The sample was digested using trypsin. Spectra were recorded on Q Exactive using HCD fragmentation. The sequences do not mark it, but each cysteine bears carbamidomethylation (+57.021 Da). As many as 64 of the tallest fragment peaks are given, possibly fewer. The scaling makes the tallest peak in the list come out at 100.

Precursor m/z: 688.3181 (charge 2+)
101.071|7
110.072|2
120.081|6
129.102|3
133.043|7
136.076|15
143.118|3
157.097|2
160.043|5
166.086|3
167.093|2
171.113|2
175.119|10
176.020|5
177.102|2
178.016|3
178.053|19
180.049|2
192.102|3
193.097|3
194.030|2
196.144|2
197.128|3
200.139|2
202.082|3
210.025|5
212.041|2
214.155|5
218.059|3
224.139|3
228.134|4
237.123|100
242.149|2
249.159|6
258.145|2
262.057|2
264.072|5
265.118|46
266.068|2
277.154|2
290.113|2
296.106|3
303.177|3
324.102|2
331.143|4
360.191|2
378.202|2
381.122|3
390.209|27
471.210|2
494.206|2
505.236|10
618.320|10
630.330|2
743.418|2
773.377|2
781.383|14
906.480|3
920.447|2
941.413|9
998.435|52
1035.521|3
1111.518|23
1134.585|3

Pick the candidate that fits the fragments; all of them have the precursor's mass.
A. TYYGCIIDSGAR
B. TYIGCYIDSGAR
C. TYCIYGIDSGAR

Candidate B: TYIGCYIDSGAR.

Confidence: very strong
What each peak is: imm(C(cam)) at 133.043 | imm(Y) at 136.076 | IG-CO internal at 143.118 | IG internal at 171.113 | y1+ at 175.119 | GC internal at 218.059 | a2+ at 237.123 | YI-CO internal at 249.159 | b2+ at 265.118 | YI internal at 277.154 | CY-CO internal at 296.106 | y3+ at 303.177 | CY internal at 324.102 | IGC internal at 331.143 | b3-H2O+ at 360.191 | b3+ at 378.202 | GCY internal at 381.122 | y4+ at 390.209 | y8++ at 471.210 | YIGC internal at 494.206 | y5+ at 505.236 | y6+ at 618.320 | y7+ at 781.383 | y8+ at 941.413 | y9+ at 998.435 | y10+ at 1111.518